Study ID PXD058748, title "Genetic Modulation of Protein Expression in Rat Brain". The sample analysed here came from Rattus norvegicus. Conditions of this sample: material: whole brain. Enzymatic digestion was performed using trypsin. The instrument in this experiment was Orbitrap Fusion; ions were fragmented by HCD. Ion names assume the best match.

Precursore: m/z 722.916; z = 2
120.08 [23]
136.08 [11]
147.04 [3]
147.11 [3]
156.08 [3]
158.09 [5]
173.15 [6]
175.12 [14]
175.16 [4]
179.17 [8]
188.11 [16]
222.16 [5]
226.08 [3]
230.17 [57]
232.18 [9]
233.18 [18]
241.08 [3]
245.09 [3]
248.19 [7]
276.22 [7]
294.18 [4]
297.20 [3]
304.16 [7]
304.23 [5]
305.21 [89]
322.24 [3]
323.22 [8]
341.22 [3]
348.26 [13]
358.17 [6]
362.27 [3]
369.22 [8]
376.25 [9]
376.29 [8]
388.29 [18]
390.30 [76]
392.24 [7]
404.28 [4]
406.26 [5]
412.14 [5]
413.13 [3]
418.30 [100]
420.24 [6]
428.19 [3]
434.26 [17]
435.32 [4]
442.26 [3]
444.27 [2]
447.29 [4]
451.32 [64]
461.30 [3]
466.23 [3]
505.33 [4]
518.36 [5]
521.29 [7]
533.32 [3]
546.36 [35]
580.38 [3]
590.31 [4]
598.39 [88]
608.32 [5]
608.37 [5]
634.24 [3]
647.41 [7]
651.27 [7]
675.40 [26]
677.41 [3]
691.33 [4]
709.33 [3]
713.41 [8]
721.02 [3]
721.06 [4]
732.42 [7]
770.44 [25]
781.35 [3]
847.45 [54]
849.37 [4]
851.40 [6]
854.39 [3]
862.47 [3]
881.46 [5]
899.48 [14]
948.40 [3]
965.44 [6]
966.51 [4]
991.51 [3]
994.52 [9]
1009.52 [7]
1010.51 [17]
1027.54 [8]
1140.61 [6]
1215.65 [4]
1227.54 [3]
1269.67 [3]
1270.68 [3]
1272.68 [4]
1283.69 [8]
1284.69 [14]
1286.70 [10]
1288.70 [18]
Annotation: 451.32 [y1+]; 598.39 [y2+]; 713.41 [y3+]; 770.44 [y4+]; 899.48 [y5+]; 1027.54 [y6+]; 418.30 [b1+]; 546.36 [b2+]; 675.40 [b3+]; 732.42 [b4+]; 847.45 [b5+]; 994.52 [b6+]; 580.38 [y2-H2O+]; 881.46 [y5-H2O+]; 1010.51 [y6-NH3+]; 390.30 [a1+]; 518.36 [a2+]; 647.41 [a3+]; 120.08 [immonium F]; 305.21 [intact tag]
Call: [+304.2071]-IQEGDFK[+304.2071]
Confidence: near certain
PTMs: a TMTpro tag on the N-terminus and a TMTpro tag on K7
Theoretical neutral mass: 1443.8219 Da
Explained intensity: 56%
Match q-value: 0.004
From protein: Leucine-rich repeat neuronal protein 1 (Lrrn1, Q32Q07)
Organism: Rattus norvegicus